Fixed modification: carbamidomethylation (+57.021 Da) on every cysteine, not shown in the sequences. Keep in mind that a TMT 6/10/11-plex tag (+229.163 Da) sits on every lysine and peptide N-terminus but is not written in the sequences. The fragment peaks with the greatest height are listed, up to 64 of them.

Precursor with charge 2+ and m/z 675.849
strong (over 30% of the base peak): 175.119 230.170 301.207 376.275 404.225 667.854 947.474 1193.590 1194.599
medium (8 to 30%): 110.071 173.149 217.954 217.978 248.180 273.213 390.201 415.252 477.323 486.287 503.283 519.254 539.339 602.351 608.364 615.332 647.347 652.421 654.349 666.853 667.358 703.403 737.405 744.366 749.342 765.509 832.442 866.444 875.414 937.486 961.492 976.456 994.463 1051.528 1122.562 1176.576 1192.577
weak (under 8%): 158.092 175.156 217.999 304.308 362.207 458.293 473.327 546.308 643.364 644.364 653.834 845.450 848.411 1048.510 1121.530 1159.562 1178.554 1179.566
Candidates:
#1 CLVTEDTQR (firm)
Modified residues: only the fixed ones
Theoretical neutral mass: 1349.6812 Da
Intensity explained: 34%
Cleavages seen: 8 of 8
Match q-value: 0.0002
Protein: Lactadherin (Mfge8, P70490)
Organism: Rattus norvegicus
Identified fragments: y1-NH3 at 158.092, y1 at 175.119, whole tag at 230.170, a1 at 362.207, b1 at 390.201, y3 at 404.225, b2 at 503.283, y4 at 519.254, b3 at 602.351, precursor-H2O²⁺ at 666.853, b4 at 703.403, y6 at 749.342, b5 at 832.442, y7 at 848.411, b6 at 947.474, y8 at 961.492, b7 at 1048.510, b8-NH3 at 1159.562, b8 at 1176.576

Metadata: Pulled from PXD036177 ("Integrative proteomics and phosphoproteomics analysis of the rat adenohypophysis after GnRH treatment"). The sample derives from Rattus norvegicus. The sample: material: adenohypophysis; multiplexed conditions: negative control and GnRH (gonadorelin) treated. Protein digestion was performed with trypsin. The instrument in this experiment was Q Exactive HF; ions were fragmented by HCD.